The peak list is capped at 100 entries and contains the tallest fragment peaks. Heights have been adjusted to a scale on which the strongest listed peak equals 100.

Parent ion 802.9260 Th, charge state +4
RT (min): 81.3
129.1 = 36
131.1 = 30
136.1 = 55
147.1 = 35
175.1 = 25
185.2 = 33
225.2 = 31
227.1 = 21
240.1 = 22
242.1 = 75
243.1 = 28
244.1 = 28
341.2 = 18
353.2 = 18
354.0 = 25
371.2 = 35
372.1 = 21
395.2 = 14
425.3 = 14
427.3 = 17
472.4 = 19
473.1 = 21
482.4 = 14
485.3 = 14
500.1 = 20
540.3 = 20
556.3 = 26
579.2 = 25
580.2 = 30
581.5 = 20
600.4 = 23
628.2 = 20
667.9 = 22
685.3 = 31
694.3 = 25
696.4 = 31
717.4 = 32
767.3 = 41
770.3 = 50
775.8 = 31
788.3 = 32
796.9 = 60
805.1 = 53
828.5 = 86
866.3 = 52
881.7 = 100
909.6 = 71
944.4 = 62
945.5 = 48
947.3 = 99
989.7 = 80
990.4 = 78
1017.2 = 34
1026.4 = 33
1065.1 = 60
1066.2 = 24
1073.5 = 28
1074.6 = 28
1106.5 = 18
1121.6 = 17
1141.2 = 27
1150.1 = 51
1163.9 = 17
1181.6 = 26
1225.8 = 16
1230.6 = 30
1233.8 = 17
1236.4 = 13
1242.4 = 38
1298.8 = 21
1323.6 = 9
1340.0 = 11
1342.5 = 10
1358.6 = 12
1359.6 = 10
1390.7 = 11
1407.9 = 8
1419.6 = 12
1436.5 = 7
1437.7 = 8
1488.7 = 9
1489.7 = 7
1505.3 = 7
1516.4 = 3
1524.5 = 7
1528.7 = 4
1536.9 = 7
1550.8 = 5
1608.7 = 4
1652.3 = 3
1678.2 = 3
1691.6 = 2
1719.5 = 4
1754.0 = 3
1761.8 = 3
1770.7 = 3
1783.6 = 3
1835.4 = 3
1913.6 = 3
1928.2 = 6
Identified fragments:
175.1: y1 +R
717.4: y6
944.4: y9 +GAV
473.1: y9++
580.2: y11++ +SQ
1230.6: y12 +A
1488.7: y14 +EE
540.3: y15+++ +E
1761.8: y17 +SG
881.7: y17++
1065.1: y20++ +RNP
1121.6: y21++ +L
1150.1: y22++ +G
767.3: y22+++
805.1: y23+++ +L
1242.4: y24++ +A
828.5: y24+++
1298.8: y25++ +I
866.3: y25+++
909.6: y26+++ +E
242.1: b2 +IQ
371.2: b3 +E
796.9: b15++
990.4: b18++ +EEE
1141.2: y22-H2O++
353.2: b3-H2O
354.0: b3-NH3
945.5: y9 13C
1489.7: y14 13C
Putative peptide: IQELEIALGLRNPSGEEEASQGAVEALTKR, 0.99
PTMs: none
Elemental formula: C136H230N40O49
Mass error: +0.4 ppm
Explained intensity: 46%
Cleavages seen: 17 of 29
Order not fixed by the main ion series: I1-Q2, R11-P13, S14-G15, S20-Q21, G22-V24, E25-K29

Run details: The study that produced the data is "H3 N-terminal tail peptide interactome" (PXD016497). Sample source (organism): Xenopus laevis. Experimental condition: material: egg extract; extract: biotinylated H3.3 N-terminal tail peptide pull-down, streptavidin beads. Proteolysis was carried out with trypsin. Instrument: Orbitrap Fusion (fragmentation by HCD). The fragment scans are low resolution (about ±0.5 m/z).